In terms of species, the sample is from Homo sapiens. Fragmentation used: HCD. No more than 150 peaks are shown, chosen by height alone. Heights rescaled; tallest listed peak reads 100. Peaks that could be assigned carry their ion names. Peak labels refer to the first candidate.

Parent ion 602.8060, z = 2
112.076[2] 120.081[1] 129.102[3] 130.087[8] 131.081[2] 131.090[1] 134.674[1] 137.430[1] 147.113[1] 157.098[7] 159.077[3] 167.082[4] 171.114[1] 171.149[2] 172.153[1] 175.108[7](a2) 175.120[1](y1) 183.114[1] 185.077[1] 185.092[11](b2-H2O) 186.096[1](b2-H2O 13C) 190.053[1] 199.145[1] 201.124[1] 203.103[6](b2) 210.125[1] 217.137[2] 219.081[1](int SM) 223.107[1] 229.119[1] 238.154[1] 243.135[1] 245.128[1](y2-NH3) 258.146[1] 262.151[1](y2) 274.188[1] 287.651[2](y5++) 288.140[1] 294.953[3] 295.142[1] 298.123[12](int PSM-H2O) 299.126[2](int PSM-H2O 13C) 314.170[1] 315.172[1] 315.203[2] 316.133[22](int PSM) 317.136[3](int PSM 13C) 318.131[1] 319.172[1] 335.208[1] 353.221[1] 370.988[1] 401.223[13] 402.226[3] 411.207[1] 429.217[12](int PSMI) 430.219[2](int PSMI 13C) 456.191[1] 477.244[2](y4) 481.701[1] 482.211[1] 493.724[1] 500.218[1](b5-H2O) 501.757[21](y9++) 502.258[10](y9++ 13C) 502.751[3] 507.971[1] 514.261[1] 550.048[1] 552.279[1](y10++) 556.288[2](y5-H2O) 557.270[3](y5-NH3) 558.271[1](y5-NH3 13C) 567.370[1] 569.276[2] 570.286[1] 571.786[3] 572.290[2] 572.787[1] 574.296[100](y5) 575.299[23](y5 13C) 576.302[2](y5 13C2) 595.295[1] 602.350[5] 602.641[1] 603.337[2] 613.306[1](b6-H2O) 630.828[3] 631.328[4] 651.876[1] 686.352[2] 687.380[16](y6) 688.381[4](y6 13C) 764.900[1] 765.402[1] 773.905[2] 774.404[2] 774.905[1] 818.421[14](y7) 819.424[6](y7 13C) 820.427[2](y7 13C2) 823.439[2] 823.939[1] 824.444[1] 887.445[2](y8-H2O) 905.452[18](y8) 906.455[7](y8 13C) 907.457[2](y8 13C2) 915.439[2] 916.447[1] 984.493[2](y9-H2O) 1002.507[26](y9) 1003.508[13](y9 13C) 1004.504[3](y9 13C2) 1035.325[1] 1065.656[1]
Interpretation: TTPSMIPSQSR
Match confidence: very high
PTMs: none
Calculated mass: 1203.5918 Da
Backbone bonds with an ion: 9 of 10
Source protein: CXADR-like membrane protein (CLMP, Q9H6B4)
Taxon: Homo sapiens
Precursor neutral mass: 1203.597 Da
Residues the ladder does not order: S8-Q9